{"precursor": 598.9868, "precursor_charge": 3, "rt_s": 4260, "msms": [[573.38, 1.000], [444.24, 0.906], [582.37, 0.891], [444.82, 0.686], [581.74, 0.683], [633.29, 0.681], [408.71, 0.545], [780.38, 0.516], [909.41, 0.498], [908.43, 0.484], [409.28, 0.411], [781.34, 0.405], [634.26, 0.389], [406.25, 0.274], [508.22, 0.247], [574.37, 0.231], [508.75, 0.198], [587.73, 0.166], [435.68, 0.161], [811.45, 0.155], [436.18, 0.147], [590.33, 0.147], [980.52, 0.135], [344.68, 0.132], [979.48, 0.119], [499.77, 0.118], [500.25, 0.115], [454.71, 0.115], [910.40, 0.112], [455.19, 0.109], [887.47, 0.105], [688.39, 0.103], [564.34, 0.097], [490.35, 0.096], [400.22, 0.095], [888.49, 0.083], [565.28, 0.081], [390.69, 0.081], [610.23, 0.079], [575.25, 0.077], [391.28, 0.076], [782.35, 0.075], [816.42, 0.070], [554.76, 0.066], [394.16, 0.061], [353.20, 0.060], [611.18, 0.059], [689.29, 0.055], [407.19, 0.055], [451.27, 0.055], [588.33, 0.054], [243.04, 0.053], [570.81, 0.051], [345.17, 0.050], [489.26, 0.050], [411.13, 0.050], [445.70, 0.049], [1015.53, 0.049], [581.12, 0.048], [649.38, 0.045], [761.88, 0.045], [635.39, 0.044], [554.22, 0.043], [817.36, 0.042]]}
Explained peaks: 633.29 y5, 780.38 y6 +F, 390.69 y6²⁺, 908.43 y7 +Q, 454.71 y7²⁺, 979.48 y8 +A, 490.35 y8²⁺, 554.22 y9²⁺ +Q, 406.25 b1 +[TMTpro]-T, 688.39 b4 +PAN, 344.68 b4²⁺, 816.42 b5 +Q, 887.47 b6 +A, 444.24 b6²⁺, 1015.53 b7 +Q, 508.22 b7²⁺, 581.74 b8²⁺ +F, 407.19 b1 M+1, 689.29 b4 M+1, 817.36 b5 M+1
Leading candidate: [TMTpro]-TPANQAQFPDFVR, near certain, 99%
Modifications: a TMTpro tag on the N-terminus; Calculated mass: 1793.9385 Da; Precursor mass error: +0.0 ppm; Explained intensity: 37%; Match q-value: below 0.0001; Protein match: Putative sialidase (KY5_7050c, A0A291QKH3); Residues: 127-139; Neutral mass: 1793.939 Da; Stretches of unproven order: P2-N4, P9-R13

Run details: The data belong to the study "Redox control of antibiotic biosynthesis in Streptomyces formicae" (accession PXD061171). Sample: Streptomyces formicae. Sample details: material: whole-cell biomass; medium: SFM agar; time: 5 days growth. The sample was digested using trypsin. Spectra were recorded on Orbitrap Eclipse using CID fragmentation. The fragment scans are low resolution (about ±0.5 m/z).